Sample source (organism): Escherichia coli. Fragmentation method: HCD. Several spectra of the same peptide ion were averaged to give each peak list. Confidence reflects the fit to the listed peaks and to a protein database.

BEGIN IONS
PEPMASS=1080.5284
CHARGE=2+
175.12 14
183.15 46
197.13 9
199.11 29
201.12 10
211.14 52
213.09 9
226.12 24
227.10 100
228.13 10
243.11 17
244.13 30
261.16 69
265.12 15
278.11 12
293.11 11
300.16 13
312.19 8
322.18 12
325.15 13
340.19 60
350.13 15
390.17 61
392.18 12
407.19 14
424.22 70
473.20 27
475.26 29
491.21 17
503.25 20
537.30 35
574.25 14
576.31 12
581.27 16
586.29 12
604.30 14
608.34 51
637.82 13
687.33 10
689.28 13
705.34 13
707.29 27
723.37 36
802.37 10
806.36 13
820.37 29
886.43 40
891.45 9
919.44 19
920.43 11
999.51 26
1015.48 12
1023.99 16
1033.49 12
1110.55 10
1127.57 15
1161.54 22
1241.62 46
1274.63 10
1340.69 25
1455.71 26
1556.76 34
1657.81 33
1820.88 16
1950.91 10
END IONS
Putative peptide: LPEYTTDVNQLYDALYNK [0.99]
Modified residues: none
Elemental formula: C98H146N22O33
Intensity explained: 87%
Backbone bonds with an ion: 16 of 17
Stretches of unproven order: N17-K18
Peak assignments:
y2: 261.16
y3: 424.22
y4: 537.30
y5: 608.34
y6: 723.37
y7: 886.43
y8: 999.51
y9: 1127.57
y10: 1241.62
y11: 1340.69
y12: 1455.71
y13: 1556.76
y14: 1657.81
y15: 1820.88
y17++: 1023.99
b2: 211.14
b3: 340.19
b4: 503.25
b5: 604.30
b7: 820.37
b8: 919.44
b9: 1033.49
b10: 1161.54
b11: 1274.63
y2-NH3: 244.13
y3-NH3: 407.19
y9-NH3: 1110.55
b3-H2O: 322.18
b5-H2O: 586.29
b6-H2O: 687.33
b7-H2O: 802.37
b9-H2O: 1015.48
a2: 183.15
a3: 312.19
a4: 475.26
a5: 576.31
a8: 891.45
int PE-CO: 199.11
int PE: 227.10
int NQ: 243.11
int YT: 265.12
int YN: 278.11
int EY: 293.11
int DAL: 300.16
int YDA: 350.13
int PEY: 390.17
int LYD: 392.18
int PEYT: 491.21
int PEYTTD: 707.29
b8 13C: 920.43